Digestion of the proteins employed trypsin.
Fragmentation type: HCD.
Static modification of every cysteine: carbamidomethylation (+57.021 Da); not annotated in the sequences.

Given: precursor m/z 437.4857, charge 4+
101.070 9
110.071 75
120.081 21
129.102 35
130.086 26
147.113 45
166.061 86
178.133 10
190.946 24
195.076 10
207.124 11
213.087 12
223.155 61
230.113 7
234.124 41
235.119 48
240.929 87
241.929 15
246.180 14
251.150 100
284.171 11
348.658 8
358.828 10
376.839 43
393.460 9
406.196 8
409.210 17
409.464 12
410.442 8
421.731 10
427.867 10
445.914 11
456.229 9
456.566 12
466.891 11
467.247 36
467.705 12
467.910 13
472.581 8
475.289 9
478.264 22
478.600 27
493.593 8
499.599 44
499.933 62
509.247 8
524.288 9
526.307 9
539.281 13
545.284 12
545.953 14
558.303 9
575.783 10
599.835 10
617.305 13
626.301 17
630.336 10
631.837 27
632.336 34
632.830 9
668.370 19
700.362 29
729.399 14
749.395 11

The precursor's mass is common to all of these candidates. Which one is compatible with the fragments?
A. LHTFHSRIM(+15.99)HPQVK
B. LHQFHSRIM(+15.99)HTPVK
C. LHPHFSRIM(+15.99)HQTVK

Candidate C, LHPHFSRIM(+15.99)HQTVK.

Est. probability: 0.99
Assigned peaks: y1 (147.113); y2 (246.180); y4 (475.289); y9++ (558.303); y10++ (631.837); y11++ (700.362); y11+++ (467.247); y12+++ (499.599); y13+++ (545.284); b2 (251.150); b5 (632.336); y1-H2O (129.102); y1-NH3 (130.086); y9-CH4SO++ (526.307); y10-CH4SO++ (599.835); y11-CH4SO++ (668.370); a2 (223.155); Q immonium (101.070); H immonium (110.071); F immonium (120.081); y12+++ isotope (499.933)